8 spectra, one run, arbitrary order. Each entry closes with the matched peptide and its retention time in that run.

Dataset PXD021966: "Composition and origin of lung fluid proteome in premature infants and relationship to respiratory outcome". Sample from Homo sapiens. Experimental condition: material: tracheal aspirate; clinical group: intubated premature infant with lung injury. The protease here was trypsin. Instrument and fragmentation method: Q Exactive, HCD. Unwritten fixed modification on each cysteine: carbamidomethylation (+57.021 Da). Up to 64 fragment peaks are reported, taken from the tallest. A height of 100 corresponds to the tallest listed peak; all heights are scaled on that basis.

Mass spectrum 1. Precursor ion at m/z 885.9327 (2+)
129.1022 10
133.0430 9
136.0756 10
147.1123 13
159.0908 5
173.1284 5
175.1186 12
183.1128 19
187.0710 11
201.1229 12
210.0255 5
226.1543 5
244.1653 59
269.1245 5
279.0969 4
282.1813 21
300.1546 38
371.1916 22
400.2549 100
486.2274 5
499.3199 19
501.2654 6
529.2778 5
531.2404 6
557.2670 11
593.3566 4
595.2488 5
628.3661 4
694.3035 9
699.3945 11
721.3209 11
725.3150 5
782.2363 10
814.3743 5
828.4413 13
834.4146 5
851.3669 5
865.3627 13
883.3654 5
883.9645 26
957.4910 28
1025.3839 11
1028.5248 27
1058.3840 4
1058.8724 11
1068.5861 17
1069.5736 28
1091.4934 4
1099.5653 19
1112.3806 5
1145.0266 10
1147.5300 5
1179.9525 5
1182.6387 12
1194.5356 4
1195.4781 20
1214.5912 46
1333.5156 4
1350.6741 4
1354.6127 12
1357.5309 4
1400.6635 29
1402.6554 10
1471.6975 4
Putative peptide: GELAWDAAEEAEVPGVK
Chance of being right: 0.99
Explained peaks:
147.1123  y1
400.2549  y4
499.3199  y5
628.3661  y6
699.3945  y7
828.4413  y8
957.4910  y9
1028.5248  y10
1099.5653  y11
1214.5912  y12
1400.6635  y13
1471.6975  y14
187.0710  b2
300.1546  b3
371.1916  b4
557.2670  b5
814.3743  b8
129.1022  y1-H2O
725.3150  b7-H2O
529.2778  a5
159.0908  immonium W
Eluted at 69.9 min

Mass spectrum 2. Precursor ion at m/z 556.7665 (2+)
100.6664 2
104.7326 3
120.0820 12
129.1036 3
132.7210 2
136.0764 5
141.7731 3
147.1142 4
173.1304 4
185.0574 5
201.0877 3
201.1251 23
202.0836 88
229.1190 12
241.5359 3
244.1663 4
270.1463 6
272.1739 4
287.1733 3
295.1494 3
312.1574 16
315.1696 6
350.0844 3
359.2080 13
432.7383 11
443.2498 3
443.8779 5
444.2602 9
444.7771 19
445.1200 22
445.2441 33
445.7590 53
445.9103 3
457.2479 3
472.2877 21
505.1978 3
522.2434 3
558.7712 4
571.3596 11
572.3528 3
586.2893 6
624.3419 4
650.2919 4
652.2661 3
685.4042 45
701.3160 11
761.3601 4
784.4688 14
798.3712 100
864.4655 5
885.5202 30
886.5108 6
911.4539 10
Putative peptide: SNIPDEYFK
Chance of being right: 0.99
Explained peaks:
147.1142  y1
457.2479  y3
586.2893  y4
701.3160  y5
798.3712  y6
911.4539  y7
202.0836  b2
315.1696  b3
129.1036  y1-H2O
185.0574  b2-NH3
287.1733  a3
505.1978  internal-PDEY
652.2661  internal-PDEYF
120.0820  immonium F
136.0764  immonium Y
Eluted at 52.0 min

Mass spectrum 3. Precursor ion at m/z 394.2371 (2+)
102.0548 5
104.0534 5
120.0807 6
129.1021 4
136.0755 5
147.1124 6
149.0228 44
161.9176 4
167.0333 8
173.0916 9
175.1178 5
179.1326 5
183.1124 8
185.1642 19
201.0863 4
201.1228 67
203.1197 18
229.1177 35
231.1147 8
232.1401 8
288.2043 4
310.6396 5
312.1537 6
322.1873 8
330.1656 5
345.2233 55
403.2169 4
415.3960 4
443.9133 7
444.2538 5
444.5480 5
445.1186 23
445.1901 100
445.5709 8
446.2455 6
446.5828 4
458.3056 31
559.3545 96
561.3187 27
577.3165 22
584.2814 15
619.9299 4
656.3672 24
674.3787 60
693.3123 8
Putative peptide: LDTLLGR
Chance of being right: 0.99
Explained peaks:
175.1178  y1
232.1401  y2
345.2233  y3
458.3056  y4
559.3545  y5
674.3787  y6
229.1177  b2
330.1656  b3
656.3672  y6-H2O
312.1537  b3-H2O
201.1228  a2
Eluted at 45.7 min

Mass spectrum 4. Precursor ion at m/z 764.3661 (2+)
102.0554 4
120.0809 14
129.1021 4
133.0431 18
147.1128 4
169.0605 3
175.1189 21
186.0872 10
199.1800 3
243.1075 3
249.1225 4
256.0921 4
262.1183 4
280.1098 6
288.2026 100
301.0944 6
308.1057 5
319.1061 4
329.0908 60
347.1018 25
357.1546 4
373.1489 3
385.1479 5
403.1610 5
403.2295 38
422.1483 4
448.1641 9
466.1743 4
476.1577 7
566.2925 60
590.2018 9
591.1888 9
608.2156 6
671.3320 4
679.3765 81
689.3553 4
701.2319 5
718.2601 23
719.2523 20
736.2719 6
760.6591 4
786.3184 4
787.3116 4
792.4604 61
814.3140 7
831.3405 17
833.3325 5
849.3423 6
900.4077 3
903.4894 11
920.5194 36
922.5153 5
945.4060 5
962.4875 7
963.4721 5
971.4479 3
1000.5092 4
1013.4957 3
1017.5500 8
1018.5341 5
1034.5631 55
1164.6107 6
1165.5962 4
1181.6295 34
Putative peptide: EGCFNQLLYDIR
Chance of being right: 0.99
Explained peaks:
175.1189  y1
288.2026  y2
403.2295  y3
566.2925  y4
679.3765  y5
792.4604  y6
920.5194  y7
1034.5631  y8
1181.6295  y9
671.3320  y10(2+)
347.1018  b3
608.2156  b5
736.2719  b6
903.4894  y7-NH3
1164.6107  y9-NH3
169.0605  b2-H2O
329.0908  b3-H2O
476.1577  b4-H2O
590.2018  b5-H2O
591.1888  b5-NH3
718.2601  b6-H2O
831.3405  b7-H2O
945.4060  b8-NH3
102.0554  a1
319.1061  a3
243.1075  internal-NQ
262.1183  internal-FN
280.1098  internal-CF-CO
308.1057  internal-CF
422.1483  internal-CFN
120.0809  immonium F
133.0431  immonium C(cam)
Eluted at 75.6 min

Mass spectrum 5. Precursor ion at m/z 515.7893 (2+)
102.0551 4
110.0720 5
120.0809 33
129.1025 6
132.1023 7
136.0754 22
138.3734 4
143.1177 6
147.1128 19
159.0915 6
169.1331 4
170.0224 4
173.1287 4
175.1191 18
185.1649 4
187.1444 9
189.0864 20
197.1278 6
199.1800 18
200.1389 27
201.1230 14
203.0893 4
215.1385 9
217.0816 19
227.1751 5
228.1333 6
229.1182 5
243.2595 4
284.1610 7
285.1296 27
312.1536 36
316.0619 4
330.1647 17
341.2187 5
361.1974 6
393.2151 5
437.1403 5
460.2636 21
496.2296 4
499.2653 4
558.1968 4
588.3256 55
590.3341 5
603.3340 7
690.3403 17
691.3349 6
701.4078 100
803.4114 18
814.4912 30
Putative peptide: DTIIQVWR
Chance of being right: 0.99
Explained peaks:
175.1191  y1
361.1974  y2
460.2636  y3
588.3256  y4
701.4078  y5
814.4912  y6
217.0816  b2
330.1647  b3
312.1536  b3-H2O
189.0864  a2
187.1444  internal-TI-CO
197.1278  internal-TI-H2O
199.1800  internal-II-CO
200.1389  internal-QV-CO
215.1385  internal-TI
227.1751  internal-II
228.1333  internal-QV
341.2187  internal-IQV
159.0915  immonium W
Eluted at 64.3 min

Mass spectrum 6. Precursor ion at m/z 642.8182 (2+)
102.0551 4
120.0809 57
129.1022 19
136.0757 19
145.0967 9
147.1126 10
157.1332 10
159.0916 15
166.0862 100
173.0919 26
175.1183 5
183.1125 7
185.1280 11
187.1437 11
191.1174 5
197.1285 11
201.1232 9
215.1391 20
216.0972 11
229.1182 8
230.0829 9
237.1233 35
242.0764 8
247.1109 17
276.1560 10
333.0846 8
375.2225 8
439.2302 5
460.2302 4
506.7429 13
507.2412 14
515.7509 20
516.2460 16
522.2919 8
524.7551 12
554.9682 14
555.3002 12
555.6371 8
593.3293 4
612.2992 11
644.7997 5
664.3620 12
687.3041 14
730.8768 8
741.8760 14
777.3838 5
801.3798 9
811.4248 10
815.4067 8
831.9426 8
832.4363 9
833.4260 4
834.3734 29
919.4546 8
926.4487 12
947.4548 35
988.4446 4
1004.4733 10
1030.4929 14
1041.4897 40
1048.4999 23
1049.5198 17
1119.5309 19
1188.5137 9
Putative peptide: NTGREEFLTAF
Chance of being right: 0.99
Explained peaks:
166.0862  y1
237.1233  y2
216.0972  b2
687.3041  b6
834.3734  b7
947.4548  b8
1048.4999  b9
524.7551  b9(2+)
1119.5309  b10
1030.4929  b9-H2O
515.7509  b9-H2O(2+)
516.2460  b9-NH3(2+)
919.4546  a8
145.0967  internal-TA-CO
173.0919  internal-TA
187.1437  internal-LT-CO
197.1285  internal-LT-H2O
215.1391  internal-LT
102.0551  immonium E
120.0809  immonium F
Eluted at 64.8 min

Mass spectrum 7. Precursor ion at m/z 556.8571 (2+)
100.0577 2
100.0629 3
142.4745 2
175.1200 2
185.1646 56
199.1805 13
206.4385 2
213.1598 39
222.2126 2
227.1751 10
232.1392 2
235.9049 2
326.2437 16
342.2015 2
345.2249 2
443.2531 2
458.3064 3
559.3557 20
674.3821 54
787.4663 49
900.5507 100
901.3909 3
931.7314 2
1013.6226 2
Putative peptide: VILLDTLLGR
Chance of being right: 0.99
Explained peaks:
175.1200  y1
232.1392  y2
345.2249  y3
458.3064  y4
559.3557  y5
674.3821  y6
787.4663  y7
900.5507  y8
213.1598  b2
326.2437  b3
185.1646  a2
199.1805  internal-IL-CO
227.1751  internal-IL
342.2015  internal-LLD
443.2531  internal-LLDT
Eluted at 83.3 min

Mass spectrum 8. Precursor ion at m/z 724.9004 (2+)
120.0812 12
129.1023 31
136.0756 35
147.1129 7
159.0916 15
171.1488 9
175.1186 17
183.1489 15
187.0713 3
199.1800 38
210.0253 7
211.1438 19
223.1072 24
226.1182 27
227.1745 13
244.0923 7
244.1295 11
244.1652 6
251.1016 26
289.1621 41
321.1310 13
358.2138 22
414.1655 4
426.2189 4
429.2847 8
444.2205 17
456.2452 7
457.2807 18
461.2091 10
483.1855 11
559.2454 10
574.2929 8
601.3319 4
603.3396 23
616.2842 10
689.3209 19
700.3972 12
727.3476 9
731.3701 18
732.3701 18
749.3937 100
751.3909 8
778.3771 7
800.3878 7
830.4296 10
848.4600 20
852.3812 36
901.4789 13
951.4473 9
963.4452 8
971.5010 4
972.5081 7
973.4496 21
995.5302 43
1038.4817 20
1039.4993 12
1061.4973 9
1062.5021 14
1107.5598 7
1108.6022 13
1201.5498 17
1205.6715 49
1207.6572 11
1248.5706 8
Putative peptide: DKPIFVPLSNYR
Chance of being right: 0.99
Explained peaks:
175.1186  y1
749.3937  y6
848.4600  y7
995.5302  y8
1108.6022  y9
1205.6715  y10
603.3396  y10(2+)
244.1295  b2
601.3319  b5
700.3972  b6
731.3701  y6-H2O
732.3701  y6-NH3
226.1182  b2-H2O
358.2138  internal-PIF
457.2807  internal-PIFV
120.0812  immonium F
136.0756  immonium Y
Eluted at 60.7 min